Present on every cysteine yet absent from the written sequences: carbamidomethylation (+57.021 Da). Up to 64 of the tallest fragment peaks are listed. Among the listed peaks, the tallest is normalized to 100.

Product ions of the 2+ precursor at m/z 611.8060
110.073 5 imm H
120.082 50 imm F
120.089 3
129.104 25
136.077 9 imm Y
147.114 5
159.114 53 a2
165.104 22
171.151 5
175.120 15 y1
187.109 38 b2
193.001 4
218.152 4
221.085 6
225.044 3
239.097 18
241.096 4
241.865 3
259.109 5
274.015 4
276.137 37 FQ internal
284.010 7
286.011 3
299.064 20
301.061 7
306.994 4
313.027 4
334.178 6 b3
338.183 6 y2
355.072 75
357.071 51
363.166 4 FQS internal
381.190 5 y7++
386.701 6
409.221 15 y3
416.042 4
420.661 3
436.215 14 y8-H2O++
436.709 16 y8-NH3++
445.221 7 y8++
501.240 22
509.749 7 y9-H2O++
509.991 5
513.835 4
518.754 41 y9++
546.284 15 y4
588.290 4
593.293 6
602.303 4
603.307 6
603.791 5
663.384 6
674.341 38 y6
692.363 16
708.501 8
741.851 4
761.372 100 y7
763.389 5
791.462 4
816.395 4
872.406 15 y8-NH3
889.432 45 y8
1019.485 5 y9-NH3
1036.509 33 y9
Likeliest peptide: SVFQSGAHAYR [99%]
Formula: C54H79N17O16
Precursor mass error: +6.8 ppm
Backbone bonds with an ion: 8 of 10
Residues the ladder does not order: S1-V2, G6-A7

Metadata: Sample species: Homo sapiens. For these spectra the fragmentation method was HCD.